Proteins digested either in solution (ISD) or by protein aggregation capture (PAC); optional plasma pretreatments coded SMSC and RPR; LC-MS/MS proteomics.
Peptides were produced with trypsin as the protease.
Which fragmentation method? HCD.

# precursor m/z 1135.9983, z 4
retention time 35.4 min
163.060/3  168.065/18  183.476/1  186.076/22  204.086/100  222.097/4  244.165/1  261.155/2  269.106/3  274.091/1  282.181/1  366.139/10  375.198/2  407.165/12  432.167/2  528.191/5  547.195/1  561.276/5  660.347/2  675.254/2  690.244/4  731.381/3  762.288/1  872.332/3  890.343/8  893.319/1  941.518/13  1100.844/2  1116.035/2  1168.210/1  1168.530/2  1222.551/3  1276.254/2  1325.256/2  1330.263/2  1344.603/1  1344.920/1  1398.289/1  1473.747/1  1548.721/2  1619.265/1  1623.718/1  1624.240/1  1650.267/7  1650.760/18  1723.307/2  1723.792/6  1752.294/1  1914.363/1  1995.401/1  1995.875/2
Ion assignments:
y3 261.155
y4 375.198
y5 561.276
y6 660.347
y7 731.381
y9 941.518
y14 1473.747
b2 269.106
b3 432.167
b4 547.195
b5 675.254
b6 762.288
b7 890.343
b7-H2O 872.332
HexNAc-2H2O oxonium 168.065
HexNAc-H2O oxonium 186.076
HexNAc oxonium 204.086
HexHexNAc oxonium 366.139
Hex2HexNAc oxonium 528.191
Y2(3+) 1168.210
Y5(3+) 1330.263
Y0(2+) 1548.721
Y1(2+) 1650.267
internal-PIA 282.181
Y1(2+) isotope 1650.760
Top candidate: MHYDQSQPPYYN[+1444.5339]VTAM[+15.9949]NVPIAVWNGGK
Certainty: probable
Other contenders: -
Modified residues: an N-glycan of composition HexNAc4Hex3Fuc1 on N12 and oxidation on M16; Monoisotopic mass: 4539.9608 Da; Precursor mass error: +0.7 ppm; Stretches of unproven order: M1-H2, P8-V13, T14-V18, P19-I20, G25-K27